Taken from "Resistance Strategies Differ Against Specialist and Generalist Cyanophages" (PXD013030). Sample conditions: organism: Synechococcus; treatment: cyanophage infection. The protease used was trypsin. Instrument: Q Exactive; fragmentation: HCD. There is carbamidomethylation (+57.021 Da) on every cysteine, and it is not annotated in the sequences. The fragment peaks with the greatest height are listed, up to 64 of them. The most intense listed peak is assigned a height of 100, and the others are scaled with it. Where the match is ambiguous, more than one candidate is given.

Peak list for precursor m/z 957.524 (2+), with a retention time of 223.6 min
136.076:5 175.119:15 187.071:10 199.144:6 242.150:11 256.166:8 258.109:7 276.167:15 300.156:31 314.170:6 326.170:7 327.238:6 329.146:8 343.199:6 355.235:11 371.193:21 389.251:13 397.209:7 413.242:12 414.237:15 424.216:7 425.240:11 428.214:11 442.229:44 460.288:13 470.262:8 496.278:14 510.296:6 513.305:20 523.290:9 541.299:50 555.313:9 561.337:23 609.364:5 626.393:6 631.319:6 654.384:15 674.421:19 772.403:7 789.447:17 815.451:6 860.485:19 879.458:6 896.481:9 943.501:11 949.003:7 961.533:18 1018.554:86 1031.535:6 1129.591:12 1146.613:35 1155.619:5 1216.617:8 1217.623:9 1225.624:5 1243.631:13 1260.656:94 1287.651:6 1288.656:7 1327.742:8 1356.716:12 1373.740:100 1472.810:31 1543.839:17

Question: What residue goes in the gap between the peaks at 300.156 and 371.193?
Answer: Observed 71.037, residue mass 71.037, matched to alanine (A).

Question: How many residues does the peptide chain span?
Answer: 19 amino acid residues.

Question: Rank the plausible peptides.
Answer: GELAAVLNQGTADITALTR, almost certain

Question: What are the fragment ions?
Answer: y1 at 175.119, y2 at 276.167, y3 at 389.251, y4 at 460.288, y5 at 561.337, y6 at 674.421, y7 at 789.447, y8 at 860.485, y9 at 961.533, y10 at 1018.554, y11 at 1146.613, y12 at 1260.656, y13 at 1373.740, y14 at 1472.810, y15 at 1543.839, b2 at 187.071, b3 at 300.156, b4 at 371.193, b5 at 442.229, b6 at 541.299, b7 at 654.384, b9 at 896.481, y11-NH3 at 1129.591, y12-NH3 at 1243.631, y13-NH3 at 1356.716, b5-H2O at 424.216, b6-H2O at 523.290, b9-NH3 at 879.458, a4 at 343.199, a5 at 414.237, a6 at 513.305, p-NH3^2 at 949.003, internal AAV at 242.150, internal LAA at 256.166, internal ELA at 314.170, internal LAAV at 355.235